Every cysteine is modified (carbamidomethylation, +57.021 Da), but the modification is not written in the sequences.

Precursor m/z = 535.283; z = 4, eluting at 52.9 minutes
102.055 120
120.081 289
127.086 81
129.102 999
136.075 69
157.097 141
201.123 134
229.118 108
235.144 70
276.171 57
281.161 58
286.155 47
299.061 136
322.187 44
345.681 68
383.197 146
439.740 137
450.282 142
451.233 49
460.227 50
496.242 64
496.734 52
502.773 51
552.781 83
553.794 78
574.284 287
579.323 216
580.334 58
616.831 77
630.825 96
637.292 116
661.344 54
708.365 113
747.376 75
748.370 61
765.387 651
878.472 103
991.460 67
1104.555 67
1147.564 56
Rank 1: GVFKKEDDIDLLGEEFRK
Chance of being right: 0.99
Next best: none in contention
Calculated monoisotopic mass: 2137.1055 Da
Bonds covered: 9 of 17
Protein: Meiosis-specific nuclear structural protein 1 (MNS1, Q8NEH6)
Precursor neutral mass: 2137.103 Da
Order not shown by the fragments: G1-V2, F3-D8, F16-K18
Peak identities: a2 at 129.10, y6 at 765.39, immonium F at 120.08, b10²⁺ at 574.28, y4 at 579.32, y6²⁺ at 383.20, y3 at 450.28, b2 at 157.10, y7²⁺ at 439.74, internal-DI-CO at 201.12, immonium E at 102.06, y5 at 708.37, internal-DI at 229.12, y7 at 878.47, b11²⁺ at 630.83, y9²⁺ at 553.79, y6-H2O at 747.38, y5-H2O²⁺ at 345.68, y4-H2O²⁺ at 281.16, a3 at 276.17, b10 at 1147.56, y16³⁺ at 661.34, b8²⁺ at 460.23, b3-H2O at 286.16

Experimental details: Organism: Homo sapiens. Experimental condition: material: ejaculated spermatozoa. Proteolysis: trypsin. Acquired with HCD fragmentation.